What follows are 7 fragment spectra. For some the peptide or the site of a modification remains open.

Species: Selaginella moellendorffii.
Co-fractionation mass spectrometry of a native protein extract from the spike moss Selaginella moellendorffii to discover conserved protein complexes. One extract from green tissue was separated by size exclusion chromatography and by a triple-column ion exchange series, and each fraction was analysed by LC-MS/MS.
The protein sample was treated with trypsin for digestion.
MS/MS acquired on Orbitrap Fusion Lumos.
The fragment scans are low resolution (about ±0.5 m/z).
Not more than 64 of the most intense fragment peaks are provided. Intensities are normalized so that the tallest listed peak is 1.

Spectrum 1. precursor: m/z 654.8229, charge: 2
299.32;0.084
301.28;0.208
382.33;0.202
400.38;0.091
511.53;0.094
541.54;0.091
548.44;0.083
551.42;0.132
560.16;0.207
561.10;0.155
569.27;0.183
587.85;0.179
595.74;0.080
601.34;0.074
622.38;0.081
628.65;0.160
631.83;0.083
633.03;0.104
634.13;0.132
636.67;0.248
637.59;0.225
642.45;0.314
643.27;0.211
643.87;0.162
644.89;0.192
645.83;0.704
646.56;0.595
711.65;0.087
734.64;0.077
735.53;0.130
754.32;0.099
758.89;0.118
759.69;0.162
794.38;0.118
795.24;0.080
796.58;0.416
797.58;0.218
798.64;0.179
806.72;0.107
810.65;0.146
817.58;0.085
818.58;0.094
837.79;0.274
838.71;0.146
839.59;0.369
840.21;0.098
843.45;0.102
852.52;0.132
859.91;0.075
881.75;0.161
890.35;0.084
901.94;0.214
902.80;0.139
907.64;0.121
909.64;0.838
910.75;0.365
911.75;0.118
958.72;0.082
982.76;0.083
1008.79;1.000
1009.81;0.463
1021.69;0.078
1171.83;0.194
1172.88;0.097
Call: HYVGPFEQFGK
How sure: 95%
Molecular formula: C63H85N15O16; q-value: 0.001; Species: Selaginella moellendorffii; Observed mass: 1307.631 Da; Order not fixed by the main ion series: P5-Q8, F9-K11
Annotated peaks: 301.28 [b(2)]; 382.33 [b(3)-18]; 400.38 [b(3)]; 645.83 [parent-18^2+]; 852.52 [y(7)]; 909.64 [y(8)]; 910.75 [y(8) 13C]; 958.72 [b(8)]; 1008.79 [y(9)]; 1009.81 [y(9) 13C]; 1171.83 [y(10)]; 1172.88 [y(10) 13C]

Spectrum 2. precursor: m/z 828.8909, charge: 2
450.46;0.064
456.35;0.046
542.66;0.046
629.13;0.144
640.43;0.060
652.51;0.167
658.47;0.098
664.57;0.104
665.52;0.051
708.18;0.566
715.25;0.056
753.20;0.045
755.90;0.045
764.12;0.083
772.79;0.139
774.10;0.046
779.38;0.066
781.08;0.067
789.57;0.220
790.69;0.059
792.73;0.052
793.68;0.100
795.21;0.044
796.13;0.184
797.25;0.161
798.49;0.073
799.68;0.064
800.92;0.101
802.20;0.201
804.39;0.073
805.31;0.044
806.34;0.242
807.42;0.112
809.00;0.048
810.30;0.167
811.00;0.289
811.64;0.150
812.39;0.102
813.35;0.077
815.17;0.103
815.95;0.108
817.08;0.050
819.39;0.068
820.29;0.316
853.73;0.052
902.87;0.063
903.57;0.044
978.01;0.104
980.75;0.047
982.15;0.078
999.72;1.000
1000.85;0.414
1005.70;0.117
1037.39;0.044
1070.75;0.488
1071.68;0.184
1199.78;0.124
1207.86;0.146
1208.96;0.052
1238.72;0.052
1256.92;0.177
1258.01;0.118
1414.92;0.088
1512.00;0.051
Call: LESAGEAPLHSDSTDK
How sure: 99%
Molecular formula: C68H109N19O29; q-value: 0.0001; Observed mass: 1655.767 Da; Order not fixed by the main ion series: P8-L9, S11-D12, S13-K16
Annotated peaks: 450.46 [y(4)]; 629.13 [y(12)^2+]; 640.43 [b(7)-18]; 652.51 [y(6)]; 658.47 [b(7)]; 664.57 [y(13)^2+]; 708.18 [y(14)^2+]; 772.79 [y(15)^2+]; 789.57 [y(7)]; 790.69 [y(7) 13C]; 820.29 [parent-18^2+]; 999.72 [y(9)]; 1000.85 [y(9) 13C]; 1005.70 [b(10)]; 1070.75 [y(10)]; 1071.68 [y(10) 13C]; 1199.78 [y(11)]; 1207.86 [b(12)]; 1208.96 [b(12) 13C]; 1238.72 [y(12)-18]; 1256.92 [y(12)]; 1258.01 [y(12) 13C]; 1414.92 [y(14)]

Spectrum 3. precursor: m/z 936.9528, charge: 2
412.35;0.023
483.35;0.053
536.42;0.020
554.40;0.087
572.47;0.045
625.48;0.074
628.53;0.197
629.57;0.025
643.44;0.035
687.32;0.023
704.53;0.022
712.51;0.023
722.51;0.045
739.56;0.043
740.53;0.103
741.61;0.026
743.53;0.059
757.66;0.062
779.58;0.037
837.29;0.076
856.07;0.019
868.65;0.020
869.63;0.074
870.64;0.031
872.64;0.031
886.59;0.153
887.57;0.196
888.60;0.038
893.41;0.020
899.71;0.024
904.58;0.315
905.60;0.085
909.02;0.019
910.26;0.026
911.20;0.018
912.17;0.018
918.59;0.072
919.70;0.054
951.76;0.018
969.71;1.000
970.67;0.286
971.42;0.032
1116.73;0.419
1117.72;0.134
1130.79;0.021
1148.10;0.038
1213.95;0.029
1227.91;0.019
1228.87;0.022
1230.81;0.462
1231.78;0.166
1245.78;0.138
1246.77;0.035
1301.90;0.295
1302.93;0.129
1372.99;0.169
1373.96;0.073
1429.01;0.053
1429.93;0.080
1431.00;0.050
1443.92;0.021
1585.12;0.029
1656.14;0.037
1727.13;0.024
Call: SIDGGAAANFPEDPELAAK
How sure: 99%
Molecular formula: C81H125N21O30; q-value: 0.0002; Observed mass: 1871.891 Da; Order not fixed by the main ion series: S1-I2, P14-A18
Annotated peaks: 412.35 [b(5)-18]; 483.35 [b(6)-18]; 554.40 [b(7)-18]; 572.47 [b(7)]; 625.48 [b(8)-18]; 628.53 [y(6)]; 629.57 [y(6) 13C]; 643.44 [b(8)]; 722.51 [y(14)^2+]; 739.56 [b(9)-18]; 740.53 [b(9)-17]; 741.61 [b(9)-17 13C]; 743.53 [y(7)]; 757.66 [b(9)]; 779.58 [y(16)^2+]; 837.29 [y(17)^2+]; 872.64 [y(8)]; 886.59 [b(10)-18]; 887.57 [b(10)-17]; 888.60 [b(10)-17 13C]; 904.58 [b(10)]; 905.60 [b(10) 13C]; 951.76 [y(9)-18]; 969.71 [y(9)]; 970.67 [y(9) 13C]; 1116.73 [y(10)]; 1117.72 [y(10) 13C]; 1130.79 [b(12)]; 1230.81 [y(11)]; 1231.78 [y(11) 13C]; 1245.78 [b(13)]; 1246.77 [b(13) 13C]; 1301.90 [y(12)]; 1302.93 [y(12) 13C]; 1372.99 [y(13)]; 1373.96 [y(13) 13C]; 1443.92 [y(14)]; 1727.13 [b(18)]

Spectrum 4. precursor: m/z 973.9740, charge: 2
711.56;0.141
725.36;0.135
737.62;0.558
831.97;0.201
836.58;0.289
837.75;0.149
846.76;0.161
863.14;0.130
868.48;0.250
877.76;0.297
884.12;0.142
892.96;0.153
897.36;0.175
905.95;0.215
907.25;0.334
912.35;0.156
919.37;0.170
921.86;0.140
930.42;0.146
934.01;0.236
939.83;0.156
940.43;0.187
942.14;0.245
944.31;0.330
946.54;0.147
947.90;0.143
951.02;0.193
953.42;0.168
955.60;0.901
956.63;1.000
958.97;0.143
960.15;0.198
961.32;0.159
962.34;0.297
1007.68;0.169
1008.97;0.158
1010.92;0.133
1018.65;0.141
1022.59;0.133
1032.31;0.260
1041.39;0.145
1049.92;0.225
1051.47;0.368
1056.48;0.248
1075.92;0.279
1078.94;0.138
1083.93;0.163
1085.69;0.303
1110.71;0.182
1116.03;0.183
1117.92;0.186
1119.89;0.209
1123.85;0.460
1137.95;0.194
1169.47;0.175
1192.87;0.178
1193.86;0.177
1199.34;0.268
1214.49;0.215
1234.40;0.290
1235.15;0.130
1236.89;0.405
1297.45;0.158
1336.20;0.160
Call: SFFDDVLDATVSELNFK
How sure: 98%
Molecular formula: C89H131N19O30; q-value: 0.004; Observed mass: 1945.933 Da; Order not fixed by the main ion series: S1-V6, D8-T10, S12-K17
Annotated peaks: 711.56 [b(6)]; 737.62 [y(6)]; 836.58 [y(7)]; 837.75 [y(7) 13C]; 1123.85 [y(10)]; 1236.89 [y(11)]

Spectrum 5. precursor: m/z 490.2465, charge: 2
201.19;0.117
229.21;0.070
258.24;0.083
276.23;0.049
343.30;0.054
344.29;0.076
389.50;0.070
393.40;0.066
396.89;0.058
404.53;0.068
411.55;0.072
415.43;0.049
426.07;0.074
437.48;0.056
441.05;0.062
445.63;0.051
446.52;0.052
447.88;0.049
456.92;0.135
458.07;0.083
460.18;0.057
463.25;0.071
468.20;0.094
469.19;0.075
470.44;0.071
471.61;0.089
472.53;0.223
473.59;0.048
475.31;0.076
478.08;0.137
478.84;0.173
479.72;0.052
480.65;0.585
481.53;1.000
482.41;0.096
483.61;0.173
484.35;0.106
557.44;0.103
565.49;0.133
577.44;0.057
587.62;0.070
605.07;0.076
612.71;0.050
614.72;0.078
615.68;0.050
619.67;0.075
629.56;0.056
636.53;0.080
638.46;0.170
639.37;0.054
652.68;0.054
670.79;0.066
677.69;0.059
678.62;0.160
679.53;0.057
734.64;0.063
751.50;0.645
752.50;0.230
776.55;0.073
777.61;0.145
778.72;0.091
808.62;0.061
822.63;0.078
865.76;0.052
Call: VEDAATAFR
How sure: 95%
Molecular formula: C42H66N12O15; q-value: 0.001; Observed mass: 978.478 Da; Order not fixed by the main ion series: V1-E2, A5-T6, A7-R9
Annotated peaks: 201.19 [a(2)]; 229.21 [b(2)]; 344.29 [b(3)]; 393.40 [y(3)]; 415.43 [b(4)]; 468.20 [b(5)-18]; 481.53 [parent-18^2+]; 565.49 [y(5)]; 636.53 [y(6)]; 751.50 [y(7)]; 752.50 [y(7) 13C]

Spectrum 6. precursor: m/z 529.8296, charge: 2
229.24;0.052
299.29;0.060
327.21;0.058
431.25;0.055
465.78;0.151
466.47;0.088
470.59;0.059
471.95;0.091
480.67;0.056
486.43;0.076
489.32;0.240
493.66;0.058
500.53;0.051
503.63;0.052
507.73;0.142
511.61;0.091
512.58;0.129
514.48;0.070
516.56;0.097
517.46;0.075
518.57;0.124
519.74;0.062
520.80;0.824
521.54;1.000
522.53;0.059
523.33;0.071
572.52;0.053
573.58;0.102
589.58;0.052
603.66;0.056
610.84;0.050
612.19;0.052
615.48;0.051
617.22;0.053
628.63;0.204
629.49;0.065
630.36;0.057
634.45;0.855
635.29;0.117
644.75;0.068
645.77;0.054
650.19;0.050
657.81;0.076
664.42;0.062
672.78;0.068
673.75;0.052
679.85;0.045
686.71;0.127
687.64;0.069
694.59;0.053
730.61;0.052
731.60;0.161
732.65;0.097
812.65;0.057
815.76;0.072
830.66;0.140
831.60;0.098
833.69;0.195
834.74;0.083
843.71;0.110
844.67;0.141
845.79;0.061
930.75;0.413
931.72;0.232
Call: KPFLWVIR
How sure: 65%
Competing matches: KPFLWVLR (35%)
Leucine and isoleucine cannot be told apart here.
Observed mass: 1057.645 Da
Annotated peaks (best match): 486.43 [b(4)]; 520.80 [parent-18^2+]; 573.58 [y(4)]; 686.71 [y(5)]; 687.64 [y(5) 13C]; 833.69 [y(6)]; 834.74 [y(6) 13C]; 930.75 [y(7)]; 931.72 [y(7) 13C]

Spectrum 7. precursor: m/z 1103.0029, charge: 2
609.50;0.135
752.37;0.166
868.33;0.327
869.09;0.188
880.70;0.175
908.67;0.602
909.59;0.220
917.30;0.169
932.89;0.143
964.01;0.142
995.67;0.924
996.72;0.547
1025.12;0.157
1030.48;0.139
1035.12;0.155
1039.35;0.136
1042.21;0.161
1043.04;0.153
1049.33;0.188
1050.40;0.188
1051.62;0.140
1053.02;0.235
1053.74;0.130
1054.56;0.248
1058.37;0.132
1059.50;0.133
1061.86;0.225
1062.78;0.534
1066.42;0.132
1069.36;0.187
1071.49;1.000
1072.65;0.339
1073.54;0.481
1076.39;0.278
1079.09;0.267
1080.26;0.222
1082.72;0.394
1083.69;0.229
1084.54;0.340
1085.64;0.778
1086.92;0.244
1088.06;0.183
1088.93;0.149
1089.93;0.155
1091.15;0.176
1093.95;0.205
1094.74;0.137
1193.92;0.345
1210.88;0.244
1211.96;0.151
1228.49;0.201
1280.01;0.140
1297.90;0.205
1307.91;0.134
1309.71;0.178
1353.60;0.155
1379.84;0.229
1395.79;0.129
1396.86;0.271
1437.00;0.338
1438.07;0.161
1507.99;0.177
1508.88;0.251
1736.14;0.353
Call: QAVAQAEAGADVVSPSDMMDGR
How sure: 90%
Molecular formula: C88H145N27O35S2; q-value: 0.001; Species: Selaginella moellendorffii; Observed mass: 2203.991 Da; Order not fixed by the main ion series: A2-E7, A10-D11, P15-D17, M18-R22
Annotated peaks: 609.50 [y(5)]; 880.70 [b(10)-17]; 908.67 [y(8)]; 909.59 [y(8) 13C]; 995.67 [y(9)]; 996.72 [y(9) 13C]; 1039.35 [y(21)^2+]; 1193.92 [y(11)]; 1210.88 [b(13)]; 1211.96 [b(13) 13C]; 1297.90 [b(14)]; 1379.84 [y(13)]; 1437.00 [y(14)]; 1438.07 [y(14) 13C]; 1507.99 [y(15)]